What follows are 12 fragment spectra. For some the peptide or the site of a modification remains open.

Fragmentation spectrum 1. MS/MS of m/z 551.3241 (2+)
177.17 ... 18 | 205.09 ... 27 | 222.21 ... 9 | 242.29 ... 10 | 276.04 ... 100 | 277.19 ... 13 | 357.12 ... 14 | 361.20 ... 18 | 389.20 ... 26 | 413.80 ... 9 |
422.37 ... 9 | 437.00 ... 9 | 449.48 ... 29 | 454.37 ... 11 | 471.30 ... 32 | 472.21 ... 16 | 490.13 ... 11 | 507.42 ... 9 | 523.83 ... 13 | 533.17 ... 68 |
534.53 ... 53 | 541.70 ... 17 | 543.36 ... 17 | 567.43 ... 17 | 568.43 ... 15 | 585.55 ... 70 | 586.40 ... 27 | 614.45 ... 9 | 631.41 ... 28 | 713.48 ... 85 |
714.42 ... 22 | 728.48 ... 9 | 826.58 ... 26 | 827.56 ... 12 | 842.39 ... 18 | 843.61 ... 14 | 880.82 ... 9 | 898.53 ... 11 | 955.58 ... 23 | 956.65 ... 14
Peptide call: GFALKNPNIK
Conf.: near certain
Fragment assignments:
y4: 471.30
y5: 585.55
y6: 713.48
y7: 826.58
y7++: 413.80
y8++: 449.48
b2: 205.09
b3: 276.04
b4: 389.20
b6: 631.41
b7: 728.48
b8: 842.39
b9: 955.58
y2-H2O: 242.29
a2: 177.17
a4: 361.20
y5 13C: 586.40
y6 13C: 714.42
y7 13C: 827.56
b9 13C: 956.65

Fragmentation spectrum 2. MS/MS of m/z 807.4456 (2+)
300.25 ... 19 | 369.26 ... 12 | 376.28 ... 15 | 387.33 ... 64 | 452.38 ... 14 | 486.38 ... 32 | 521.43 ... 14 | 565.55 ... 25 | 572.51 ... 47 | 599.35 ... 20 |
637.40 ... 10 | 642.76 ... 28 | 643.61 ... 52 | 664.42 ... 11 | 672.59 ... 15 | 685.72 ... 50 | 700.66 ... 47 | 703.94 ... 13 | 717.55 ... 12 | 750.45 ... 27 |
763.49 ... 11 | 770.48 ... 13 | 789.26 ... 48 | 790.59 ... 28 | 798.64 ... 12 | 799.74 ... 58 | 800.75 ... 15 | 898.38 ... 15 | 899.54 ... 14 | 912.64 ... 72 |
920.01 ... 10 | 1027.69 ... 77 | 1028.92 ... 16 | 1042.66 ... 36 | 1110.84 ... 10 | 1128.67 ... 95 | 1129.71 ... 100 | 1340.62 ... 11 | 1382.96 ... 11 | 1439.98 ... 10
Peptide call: DVDGVTDINLGKLVR
Conf.: near certain
Fragment assignments:
y5: 572.51
y6: 685.72
y7: 799.74
y8: 912.64
y9: 1027.69
y10: 1128.67
y13++: 700.66
b5: 486.38
b10: 1042.66
b13: 1340.62
b14: 1439.98
y10-H2O: 1110.84
y13-NH3: 1382.96
b4-H2O: 369.26
b4 or y3: 387.33
precursor-H2O++: 798.64
y7 13C: 800.75

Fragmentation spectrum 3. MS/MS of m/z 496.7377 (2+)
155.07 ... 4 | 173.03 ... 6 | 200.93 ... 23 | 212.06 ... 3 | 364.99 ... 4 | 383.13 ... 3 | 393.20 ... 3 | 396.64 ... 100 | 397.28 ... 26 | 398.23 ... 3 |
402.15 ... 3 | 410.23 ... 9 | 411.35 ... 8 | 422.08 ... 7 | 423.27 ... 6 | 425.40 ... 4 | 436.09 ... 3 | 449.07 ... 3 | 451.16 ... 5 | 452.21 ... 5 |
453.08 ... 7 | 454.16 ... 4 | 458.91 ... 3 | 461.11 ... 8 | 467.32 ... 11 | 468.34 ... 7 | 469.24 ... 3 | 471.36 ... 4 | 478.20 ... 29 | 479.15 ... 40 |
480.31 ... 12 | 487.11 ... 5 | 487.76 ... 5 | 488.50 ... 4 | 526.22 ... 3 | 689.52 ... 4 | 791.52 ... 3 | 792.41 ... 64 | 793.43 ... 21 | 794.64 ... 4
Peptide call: AEPEVYER
Conf.: very likely
Fragment assignments:
y3: 467.32
y6: 792.41
y6++: 396.64
y7++: 461.11
b2: 200.93
b5: 526.22
b6: 689.52
a2: 173.03
precursor-H2O++: 487.76
y6 13C: 793.43

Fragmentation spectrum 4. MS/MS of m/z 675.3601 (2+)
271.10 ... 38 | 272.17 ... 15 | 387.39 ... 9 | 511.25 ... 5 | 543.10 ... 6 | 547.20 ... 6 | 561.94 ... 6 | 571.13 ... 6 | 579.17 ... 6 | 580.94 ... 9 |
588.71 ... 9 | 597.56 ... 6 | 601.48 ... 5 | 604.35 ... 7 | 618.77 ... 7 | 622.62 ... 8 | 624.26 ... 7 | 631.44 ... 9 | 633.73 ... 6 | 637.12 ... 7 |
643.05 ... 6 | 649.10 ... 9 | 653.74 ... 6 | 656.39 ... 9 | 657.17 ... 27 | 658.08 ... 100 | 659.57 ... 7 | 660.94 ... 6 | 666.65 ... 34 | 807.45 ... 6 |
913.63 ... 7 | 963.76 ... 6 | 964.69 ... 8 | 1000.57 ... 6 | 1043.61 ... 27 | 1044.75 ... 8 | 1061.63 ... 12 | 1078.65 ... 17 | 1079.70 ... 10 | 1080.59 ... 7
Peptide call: RDDRGPPQRPR
Conf.: near certain
Fragment assignments:
y7: 807.45
y8: 963.76
y10++: 597.56
b3: 387.39
b2 or y2: 272.17
y9-NH3 or b9-NH3: 1061.63
y9 or b9: 1078.65
precursor-H2O++: 666.65

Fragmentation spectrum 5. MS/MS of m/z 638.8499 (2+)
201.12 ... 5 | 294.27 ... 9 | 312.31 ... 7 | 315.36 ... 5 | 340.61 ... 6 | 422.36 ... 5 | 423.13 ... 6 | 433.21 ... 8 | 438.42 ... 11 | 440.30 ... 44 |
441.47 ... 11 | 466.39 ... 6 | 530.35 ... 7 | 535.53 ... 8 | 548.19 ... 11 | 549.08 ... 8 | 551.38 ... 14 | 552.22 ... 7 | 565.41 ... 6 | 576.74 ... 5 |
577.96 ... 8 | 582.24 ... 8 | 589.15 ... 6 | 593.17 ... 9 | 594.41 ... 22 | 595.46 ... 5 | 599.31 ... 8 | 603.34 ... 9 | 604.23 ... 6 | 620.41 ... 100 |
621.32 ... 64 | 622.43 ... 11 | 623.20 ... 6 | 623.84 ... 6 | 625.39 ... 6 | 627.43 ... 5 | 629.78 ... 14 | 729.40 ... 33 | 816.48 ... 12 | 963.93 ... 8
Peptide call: LEAFSPPPPPPK
Conf.: near certain
Fragment assignments:
y4: 438.42
y5: 535.53
y7: 729.40
y8: 816.48
b5: 548.19
b5-H2O: 530.35
b6-H2O: 627.43
a4: 433.21
precursor-H2O++: 629.78

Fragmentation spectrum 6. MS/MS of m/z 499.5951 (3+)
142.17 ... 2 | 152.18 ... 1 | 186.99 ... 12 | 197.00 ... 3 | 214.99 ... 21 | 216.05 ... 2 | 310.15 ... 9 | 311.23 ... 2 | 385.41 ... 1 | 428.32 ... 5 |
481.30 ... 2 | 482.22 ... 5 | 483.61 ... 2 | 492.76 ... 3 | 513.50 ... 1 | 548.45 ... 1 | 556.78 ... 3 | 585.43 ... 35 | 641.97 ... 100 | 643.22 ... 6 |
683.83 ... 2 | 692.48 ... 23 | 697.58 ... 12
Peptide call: ITIGQGSTEKGYSR
Conf.: very likely
Fragment assignments:
y4: 482.22
y9++: 492.76
y10++: 556.78
y11++: 585.43
y12++: 641.97
y12+++: 428.32
y13++: 692.48
b2: 214.99
a2: 186.99
y8+++ or b3-H2O: 310.15

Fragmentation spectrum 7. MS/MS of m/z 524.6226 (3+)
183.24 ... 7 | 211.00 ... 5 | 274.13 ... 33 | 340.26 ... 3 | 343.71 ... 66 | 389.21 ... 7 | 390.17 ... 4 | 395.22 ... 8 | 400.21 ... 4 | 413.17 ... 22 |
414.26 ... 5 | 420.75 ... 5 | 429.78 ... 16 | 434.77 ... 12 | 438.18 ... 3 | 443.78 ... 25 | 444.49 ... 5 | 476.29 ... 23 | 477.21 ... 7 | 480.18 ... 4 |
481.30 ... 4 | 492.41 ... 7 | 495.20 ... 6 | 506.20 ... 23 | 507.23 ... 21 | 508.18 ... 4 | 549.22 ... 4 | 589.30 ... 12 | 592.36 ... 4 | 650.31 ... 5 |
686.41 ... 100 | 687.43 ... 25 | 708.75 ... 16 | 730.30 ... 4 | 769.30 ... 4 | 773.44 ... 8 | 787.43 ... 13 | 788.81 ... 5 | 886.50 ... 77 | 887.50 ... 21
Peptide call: GVPRDFTLPISDVR
Conf.: near certain
Fragment assignments:
y2: 274.13
y3: 389.21
y4: 476.29
y5: 589.30
y6: 686.41
y6++: 343.71
y7++: 400.21
y12++: 708.75
b7: 773.44
b8: 886.50
b8++: 443.78
b9++: 492.41
b11++: 592.36
b8-H2O++: 434.77
y4 13C: 477.21
y6 13C: 687.43
b8 13C: 887.50

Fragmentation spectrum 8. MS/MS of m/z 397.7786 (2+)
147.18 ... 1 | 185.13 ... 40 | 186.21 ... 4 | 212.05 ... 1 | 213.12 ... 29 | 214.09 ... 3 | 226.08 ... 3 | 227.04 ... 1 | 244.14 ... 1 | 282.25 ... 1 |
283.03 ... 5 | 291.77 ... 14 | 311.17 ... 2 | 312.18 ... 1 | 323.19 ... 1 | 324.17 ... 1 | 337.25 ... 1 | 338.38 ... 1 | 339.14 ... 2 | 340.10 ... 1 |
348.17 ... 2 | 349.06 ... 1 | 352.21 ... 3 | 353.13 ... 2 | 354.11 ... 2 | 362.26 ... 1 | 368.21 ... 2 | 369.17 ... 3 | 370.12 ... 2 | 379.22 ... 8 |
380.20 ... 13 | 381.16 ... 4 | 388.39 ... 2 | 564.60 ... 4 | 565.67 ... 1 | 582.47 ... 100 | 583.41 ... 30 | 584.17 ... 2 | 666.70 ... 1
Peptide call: VLPKLPK
Conf.: very likely
Fragment assignments:
y5: 582.47
y5++: 291.77
b2: 213.12
y2-H2O: 226.08
a2: 185.13
y5 13C: 583.41

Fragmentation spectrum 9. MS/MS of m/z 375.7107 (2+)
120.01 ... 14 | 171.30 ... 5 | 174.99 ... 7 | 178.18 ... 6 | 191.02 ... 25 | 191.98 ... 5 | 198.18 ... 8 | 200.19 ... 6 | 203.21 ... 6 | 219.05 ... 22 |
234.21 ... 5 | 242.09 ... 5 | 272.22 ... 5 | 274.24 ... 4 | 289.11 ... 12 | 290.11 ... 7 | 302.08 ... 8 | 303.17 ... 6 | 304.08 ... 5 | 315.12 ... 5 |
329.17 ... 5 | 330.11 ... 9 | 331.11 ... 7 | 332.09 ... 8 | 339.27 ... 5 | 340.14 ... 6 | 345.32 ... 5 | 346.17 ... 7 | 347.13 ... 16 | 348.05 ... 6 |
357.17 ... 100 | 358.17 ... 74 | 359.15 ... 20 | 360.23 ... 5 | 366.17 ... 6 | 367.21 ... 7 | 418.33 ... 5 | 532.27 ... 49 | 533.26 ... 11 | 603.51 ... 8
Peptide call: FANALSK
Conf.: near certain
Fragment assignments:
y2: 234.21
y3: 347.13
y4: 418.33
y5: 532.27
y6++: 302.08
b2: 219.05
y3-H2O: 329.17
y3-NH3: 330.11
b3-H2O: 315.12
a2: 191.02
y5 13C: 533.26

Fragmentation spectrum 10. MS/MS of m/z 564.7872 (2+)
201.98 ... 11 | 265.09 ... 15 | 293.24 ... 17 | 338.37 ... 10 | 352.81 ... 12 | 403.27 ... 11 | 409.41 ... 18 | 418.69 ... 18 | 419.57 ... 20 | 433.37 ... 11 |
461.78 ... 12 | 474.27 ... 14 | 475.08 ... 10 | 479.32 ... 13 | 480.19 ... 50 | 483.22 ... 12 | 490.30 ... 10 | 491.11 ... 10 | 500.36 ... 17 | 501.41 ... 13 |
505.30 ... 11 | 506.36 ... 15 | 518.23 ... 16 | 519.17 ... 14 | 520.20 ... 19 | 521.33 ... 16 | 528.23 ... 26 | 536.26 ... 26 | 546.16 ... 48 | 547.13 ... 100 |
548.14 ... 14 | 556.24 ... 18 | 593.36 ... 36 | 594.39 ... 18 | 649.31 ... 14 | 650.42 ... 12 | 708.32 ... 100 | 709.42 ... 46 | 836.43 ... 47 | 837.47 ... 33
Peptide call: YEKDIAAYR
Conf.: near certain
Fragment assignments:
y2: 338.37
y3: 409.41
y4: 480.19
y5: 593.36
y6: 708.32
y7: 836.43
b2: 293.24
b4: 536.26
b5: 649.31
b3-H2O: 403.27
b4-H2O: 518.23
a2: 265.09
y5 13C: 594.39
y6 13C: 709.42
y7 13C: 837.47

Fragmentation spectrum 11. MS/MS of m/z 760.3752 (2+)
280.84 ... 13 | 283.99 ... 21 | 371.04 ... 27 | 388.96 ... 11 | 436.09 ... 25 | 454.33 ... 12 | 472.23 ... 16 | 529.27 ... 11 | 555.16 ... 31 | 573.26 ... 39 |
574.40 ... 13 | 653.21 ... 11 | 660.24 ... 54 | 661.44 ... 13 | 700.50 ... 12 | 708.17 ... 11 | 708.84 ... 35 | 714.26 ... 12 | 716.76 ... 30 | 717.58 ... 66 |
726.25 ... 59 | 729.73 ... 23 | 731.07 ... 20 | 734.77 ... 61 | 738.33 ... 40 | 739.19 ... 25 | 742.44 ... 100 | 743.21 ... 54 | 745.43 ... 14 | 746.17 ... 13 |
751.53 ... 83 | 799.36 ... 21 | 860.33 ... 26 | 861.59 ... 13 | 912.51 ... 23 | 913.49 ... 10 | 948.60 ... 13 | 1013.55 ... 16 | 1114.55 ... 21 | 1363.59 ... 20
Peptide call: [Acetyl]-ASTSTTIRSHSSSR
Conf.: very likely
Fragment assignments:
y4: 436.09
y5: 573.26
y6: 660.24
b4: 388.96
b8: 860.33
y5-H2O: 555.16
y7-NH3: 799.36
y10-NH3: 1114.55
b3-H2O: 283.99
b4-H2O: 371.04
b5-H2O: 472.23
precursor-H2O++: 751.53
y5 13C: 574.40

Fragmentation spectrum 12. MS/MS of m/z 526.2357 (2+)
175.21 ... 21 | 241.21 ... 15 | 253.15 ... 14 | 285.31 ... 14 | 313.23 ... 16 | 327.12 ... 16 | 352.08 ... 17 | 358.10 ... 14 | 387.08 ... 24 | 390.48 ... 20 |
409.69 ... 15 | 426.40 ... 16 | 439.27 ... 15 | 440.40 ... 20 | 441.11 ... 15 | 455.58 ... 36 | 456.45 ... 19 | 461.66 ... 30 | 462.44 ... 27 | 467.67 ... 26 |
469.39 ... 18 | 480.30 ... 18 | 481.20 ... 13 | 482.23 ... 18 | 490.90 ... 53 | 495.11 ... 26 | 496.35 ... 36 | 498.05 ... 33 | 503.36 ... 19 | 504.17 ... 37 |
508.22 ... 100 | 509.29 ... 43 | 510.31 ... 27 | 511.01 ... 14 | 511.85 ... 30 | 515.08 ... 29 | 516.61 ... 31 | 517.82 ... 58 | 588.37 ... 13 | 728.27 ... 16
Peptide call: unknown

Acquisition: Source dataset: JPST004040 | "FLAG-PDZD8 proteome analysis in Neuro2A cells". Taxonomy: Mus musculus. Proteolysis was carried out with trypsin. The mass spectrometer used for acquisition was LTQ Orbitrap. MS2 resolution: low (0.5 m/z tolerance).